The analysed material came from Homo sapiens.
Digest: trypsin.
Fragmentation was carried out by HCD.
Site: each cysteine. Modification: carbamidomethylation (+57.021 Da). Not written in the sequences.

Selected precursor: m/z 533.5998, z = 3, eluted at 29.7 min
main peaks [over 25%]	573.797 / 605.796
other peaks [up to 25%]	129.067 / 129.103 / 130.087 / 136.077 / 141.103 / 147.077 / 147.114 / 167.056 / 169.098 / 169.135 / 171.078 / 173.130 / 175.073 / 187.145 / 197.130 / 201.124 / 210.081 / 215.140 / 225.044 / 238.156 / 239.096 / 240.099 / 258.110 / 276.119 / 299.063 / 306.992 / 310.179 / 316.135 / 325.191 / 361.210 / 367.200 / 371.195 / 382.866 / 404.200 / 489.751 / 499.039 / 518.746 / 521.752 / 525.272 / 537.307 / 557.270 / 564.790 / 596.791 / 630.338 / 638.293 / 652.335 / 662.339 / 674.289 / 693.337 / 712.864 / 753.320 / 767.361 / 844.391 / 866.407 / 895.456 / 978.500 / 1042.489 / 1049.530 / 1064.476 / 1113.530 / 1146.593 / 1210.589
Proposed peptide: SSTIPAM[Oxidation]KDDGIGYK
Chance of being right: 0.99
Calculated monoisotopic mass: 1597.7658 Da
Bond coverage: 12 of 14
Protein match: Transcriptional regulator Kaiso (ZBTB33, Q86T24)
Residues: 604-618
Residues whose order the peaks leave open: G11-I12
Identified fragments:
605.80	y_11++
573.80	y_11-CH4SO++
258.11	b_3-H2O
187.15	int(TI-CO)
147.08	a_2
662.34	y_12++
557.27	y_10++
175.07	b_2
895.46	y_8
521.75	y_9++
537.31	y_5
767.36	y_7
129.10	y_1-H2O
367.20	y_3
169.10	int(PA)
1210.59	y_11
197.13	int(TI-H2O)
316.14	int(PAM[Oxidation])
147.11	y_1
652.34	y_6
978.50	y_9-CH4SO
596.79	y_11-H2O++
276.12	b_3
141.10	int(PA-CO)
371.20	b_4-H2O
1042.49	y_9
136.08	Y immonium
630.34	y_12-CH4SO++
674.29	int(PAM[Oxidation]KDD)
525.27	y_10-CH4SO++
1113.53	y_10
310.18	y_2
130.09	y_1-NH3
1049.53	y_10-CH4SO
215.14	int(TI)
712.86	y_13++
1146.59	y_11-CH4SO
489.75	y_9-CH4SO++